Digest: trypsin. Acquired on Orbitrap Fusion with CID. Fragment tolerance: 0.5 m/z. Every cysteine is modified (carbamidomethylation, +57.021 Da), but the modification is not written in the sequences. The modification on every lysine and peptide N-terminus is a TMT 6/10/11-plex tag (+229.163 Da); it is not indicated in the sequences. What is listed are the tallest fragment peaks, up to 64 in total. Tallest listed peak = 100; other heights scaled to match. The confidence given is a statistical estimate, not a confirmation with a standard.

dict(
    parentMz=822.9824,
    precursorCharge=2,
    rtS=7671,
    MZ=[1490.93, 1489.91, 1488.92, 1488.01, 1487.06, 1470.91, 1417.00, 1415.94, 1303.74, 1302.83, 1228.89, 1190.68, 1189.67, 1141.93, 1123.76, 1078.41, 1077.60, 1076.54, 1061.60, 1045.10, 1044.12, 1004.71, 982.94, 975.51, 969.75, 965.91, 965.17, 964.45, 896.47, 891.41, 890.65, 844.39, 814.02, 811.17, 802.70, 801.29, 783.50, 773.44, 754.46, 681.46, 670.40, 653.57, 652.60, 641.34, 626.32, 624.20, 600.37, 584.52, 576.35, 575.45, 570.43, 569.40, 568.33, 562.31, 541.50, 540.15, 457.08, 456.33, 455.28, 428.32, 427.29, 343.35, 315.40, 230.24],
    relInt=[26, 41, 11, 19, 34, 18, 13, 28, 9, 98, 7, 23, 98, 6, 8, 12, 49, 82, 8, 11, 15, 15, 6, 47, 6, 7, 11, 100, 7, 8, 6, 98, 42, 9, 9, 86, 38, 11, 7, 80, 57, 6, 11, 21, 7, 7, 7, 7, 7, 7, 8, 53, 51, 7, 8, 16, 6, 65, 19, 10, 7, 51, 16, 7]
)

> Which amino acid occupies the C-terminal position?
Arginine, written R.

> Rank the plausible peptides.
  LILTMPATASLER (0.99)

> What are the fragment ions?
315.40 a1; 343.35 b1; 428.32 a2; 456.33 b2; 541.50 a3; 569.40 b3; 570.43 b3 isotope; 575.45 y5; 652.60 b4-H2O; 653.57 b4-H2O isotope; 670.40 b4; 773.44 a5; 783.50 b5-H2O; 801.29 b5; 814.02 precursor-H2O++; 844.39 y8; 969.75 b7; 975.51 y9; 1076.54 y10; 1077.60 y10 isotope; 1123.76 b9-H2O; 1141.93 b9; 1189.67 y11; 1190.68 y11 isotope; 1228.89 b10; 1302.83 y12; 1303.74 y12 isotope; 1470.91 b12

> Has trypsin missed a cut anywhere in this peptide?
The peptide contains none.